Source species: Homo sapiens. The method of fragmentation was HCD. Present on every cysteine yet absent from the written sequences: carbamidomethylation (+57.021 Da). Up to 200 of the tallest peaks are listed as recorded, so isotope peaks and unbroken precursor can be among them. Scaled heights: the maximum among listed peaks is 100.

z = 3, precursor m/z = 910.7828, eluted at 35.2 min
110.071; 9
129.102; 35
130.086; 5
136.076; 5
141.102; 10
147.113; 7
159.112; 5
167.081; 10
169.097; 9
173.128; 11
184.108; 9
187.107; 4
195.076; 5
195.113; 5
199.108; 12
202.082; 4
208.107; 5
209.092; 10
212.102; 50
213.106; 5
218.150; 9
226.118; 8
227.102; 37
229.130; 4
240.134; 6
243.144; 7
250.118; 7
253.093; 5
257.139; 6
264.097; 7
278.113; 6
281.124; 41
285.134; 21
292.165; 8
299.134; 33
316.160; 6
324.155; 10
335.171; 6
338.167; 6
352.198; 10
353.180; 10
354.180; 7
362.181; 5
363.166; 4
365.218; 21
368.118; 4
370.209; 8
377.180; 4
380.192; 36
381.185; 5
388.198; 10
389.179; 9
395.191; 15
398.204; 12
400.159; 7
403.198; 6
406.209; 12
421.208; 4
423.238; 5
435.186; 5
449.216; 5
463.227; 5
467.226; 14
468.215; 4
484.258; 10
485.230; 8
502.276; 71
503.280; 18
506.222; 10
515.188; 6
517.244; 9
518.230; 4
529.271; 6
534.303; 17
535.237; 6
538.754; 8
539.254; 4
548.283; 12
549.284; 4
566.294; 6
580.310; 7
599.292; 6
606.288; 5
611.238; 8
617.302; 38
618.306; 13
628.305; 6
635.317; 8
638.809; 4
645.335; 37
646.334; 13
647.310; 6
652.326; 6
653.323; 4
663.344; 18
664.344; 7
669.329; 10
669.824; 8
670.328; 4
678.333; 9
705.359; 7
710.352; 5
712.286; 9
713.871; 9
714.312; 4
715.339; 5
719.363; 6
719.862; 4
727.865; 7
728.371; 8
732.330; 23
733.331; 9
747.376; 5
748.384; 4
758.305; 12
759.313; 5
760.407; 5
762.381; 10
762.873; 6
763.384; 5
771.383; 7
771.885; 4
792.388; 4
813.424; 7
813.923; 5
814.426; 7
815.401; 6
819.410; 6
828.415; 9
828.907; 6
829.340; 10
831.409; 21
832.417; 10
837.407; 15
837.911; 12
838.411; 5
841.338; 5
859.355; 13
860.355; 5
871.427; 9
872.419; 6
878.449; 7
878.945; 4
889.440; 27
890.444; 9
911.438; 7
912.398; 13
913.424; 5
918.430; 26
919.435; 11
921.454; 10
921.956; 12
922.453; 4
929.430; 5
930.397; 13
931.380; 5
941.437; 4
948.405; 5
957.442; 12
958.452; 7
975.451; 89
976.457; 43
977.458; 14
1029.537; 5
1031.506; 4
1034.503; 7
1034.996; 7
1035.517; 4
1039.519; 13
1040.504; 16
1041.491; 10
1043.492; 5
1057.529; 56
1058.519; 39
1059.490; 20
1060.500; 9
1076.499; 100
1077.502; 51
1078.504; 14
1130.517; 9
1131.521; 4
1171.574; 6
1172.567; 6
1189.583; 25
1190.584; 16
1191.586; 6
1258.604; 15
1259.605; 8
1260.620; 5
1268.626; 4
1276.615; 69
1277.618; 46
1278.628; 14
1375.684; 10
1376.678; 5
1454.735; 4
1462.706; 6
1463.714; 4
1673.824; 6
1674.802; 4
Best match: KNYKEPEPAPNSVSITGSVDDHFAK
Est. probability: 99%
Other possibilities: none
PTMs: none; Theoretical neutral mass: 2729.3297 Da; Intensity explained: 73%; Bonds covered: 19 of 24; Organism: Homo sapiens; Observed mass: 2729.327 Da; Residues whose order the peaks leave open: K1-N2, P6-E7, P8-A9, P10-N11, S18-V19
Matched peaks: y10+ = 1076.499, y9+ = 975.451, y4+ = 502.276, y12+ = 1276.615, b9+ = 1057.529, y10+ iso1 = 1077.502, PN internal = 212.102, y12+ iso1 = 1277.618, y9+ iso1 = 976.457, PNS-H2O internal = 281.124, y5+ = 617.302, b5-H2O+ = 645.335, EP internal = 227.102, PAPN internal = 380.192, y1-H2O+ = 129.102, PNS internal = 299.134, b7+ = 889.440, y8+ = 918.430, y11+ = 1189.583, y6+ = 732.330, y3+ = 365.218, HF internal = 285.134, b5+ = 663.344, y4+ iso1 = 503.280, b4+ = 534.303, y11+ iso1 = 1190.584, b9-NH3+ = 1040.504, y16++ = 837.407, y12-H2O+ = 1258.604, PEPA internal = 395.191, PAPNS internal = 467.226, y12+ iso2 = 1278.628, y9+ iso2 = 977.458, y10+ iso2 = 1078.504, b5-H2O+ iso1 = 646.334, b9-H2O+ = 1039.519, y5+ iso1 = 618.306, b3+ = 406.209, PNSV internal = 398.204, y9-H2O+ = 957.442, y16++ iso1 = 837.911, EP-CO internal = 199.108, y18++ iso1 = 921.956, y8+ iso1 = 919.435, b14-H2O++ = 762.381, b12-H2O++ = 669.329, PEP internal = 324.155, y13+ = 1375.684, PA-CO internal = 141.102, EP-H2O internal = 209.092, b3-H2O+ = 388.198, y18++ = 921.454, b7-H2O+ = 871.427, b7+ iso1 = 890.444, PA internal = 169.097, H immonium = 110.071, y2+ = 218.150, PN-CO internal = 184.108, y6+ iso1 = 733.331, b3-NH3+ = 389.179, b12++ = 678.333, YK internal = 292.165, b2-NH3+ = 226.118, b13++ iso1 = 728.371, y12-H2O+ iso1 = 1259.605, y10++ = 538.754, b13++ = 727.865, y9-H2O+ iso1 = 958.452, NY-CO internal = 250.118, b5+ iso1 = 664.344, b2+ = 243.144, y20++ iso1 = 1034.996, b16++ = 878.449, DHF internal = 400.159, b14++ = 771.383, y20++ = 1034.503, y1+ = 147.113, HF-CO internal = 257.139, b15-NH3++ = 819.410, b14-NH3++ = 762.873, y16+ = 1673.824, PAPNSV internal = 566.294, y14+ = 1462.706, b7-NH3+ = 872.419, b9++ = 529.271, YKE-H2O internal = 403.198, DDHF internal = 515.188, y11-H2O+ = 1171.574, y11-H2O+ iso1 = 1172.567, y5-H2O+ = 599.292, y11+ iso2 = 1191.586, NY internal = 278.113, y1-NH3+ = 130.086, y13+ iso1 = 1376.678, DH internal = 253.093, SV-CO internal = 159.112, y16++ iso2 = 838.411, PEPAPN internal = 606.288, a9+ = 1029.537, Y immonium = 136.076, PN internal iso1 = 213.106, SV internal = 187.107, y18++ iso2 = 922.453, b13+ = 1454.735, DDH internal = 368.118, NS internal = 202.082, y10++ iso1 = 539.254, YKE internal = 421.208, b16++ iso1 = 878.945, y14+ iso1 = 1463.714, y12++ = 638.809, b14++ iso1 = 771.885, b11+ = 1268.626